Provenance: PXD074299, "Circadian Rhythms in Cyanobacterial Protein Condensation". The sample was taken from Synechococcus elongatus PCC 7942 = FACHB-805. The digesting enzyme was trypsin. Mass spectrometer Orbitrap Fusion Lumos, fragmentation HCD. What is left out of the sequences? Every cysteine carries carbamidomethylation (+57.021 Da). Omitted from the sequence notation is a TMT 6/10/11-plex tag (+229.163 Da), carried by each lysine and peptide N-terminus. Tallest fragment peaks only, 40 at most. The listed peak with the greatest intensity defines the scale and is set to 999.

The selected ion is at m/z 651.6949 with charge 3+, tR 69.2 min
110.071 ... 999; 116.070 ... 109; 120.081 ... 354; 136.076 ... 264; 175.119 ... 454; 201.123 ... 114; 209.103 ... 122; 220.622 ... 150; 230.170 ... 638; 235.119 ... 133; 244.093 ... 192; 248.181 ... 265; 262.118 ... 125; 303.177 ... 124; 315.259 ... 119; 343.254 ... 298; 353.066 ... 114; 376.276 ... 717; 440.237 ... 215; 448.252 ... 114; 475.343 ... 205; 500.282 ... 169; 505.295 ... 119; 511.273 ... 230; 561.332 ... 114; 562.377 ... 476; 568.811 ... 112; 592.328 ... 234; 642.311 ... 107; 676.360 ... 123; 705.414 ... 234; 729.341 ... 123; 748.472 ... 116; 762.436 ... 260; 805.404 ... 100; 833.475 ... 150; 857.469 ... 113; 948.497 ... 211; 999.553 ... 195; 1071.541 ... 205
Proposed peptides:
- FQSIGADQESVSVK (almost certain)
Modified residues: only the fixed ones
Mass error: +0.4 ppm
Neutral mass: 1952.063 Da
Explained peaks: [(120.081, "imm(F)"), (230.170, "tag ion"), (244.093, "GAD internal"), (376.276, "y1"), (475.343, "y2"), (505.295, "b2"), (562.377, "y3"), (592.328, "b3"), (705.414, "b4"), (748.472, "y5"), (762.436, "b5"), (833.475, "b6"), (948.497, "b7")]
Probable second peptide in the scan: IPCEINDNPHLAGTLSMAHAGR, 4+, precursor 651.58. Ions: y1 175.119, y3 303.177, y4 440.237, y5 511.273, y6 642.311, y7 729.341, b7 1071.541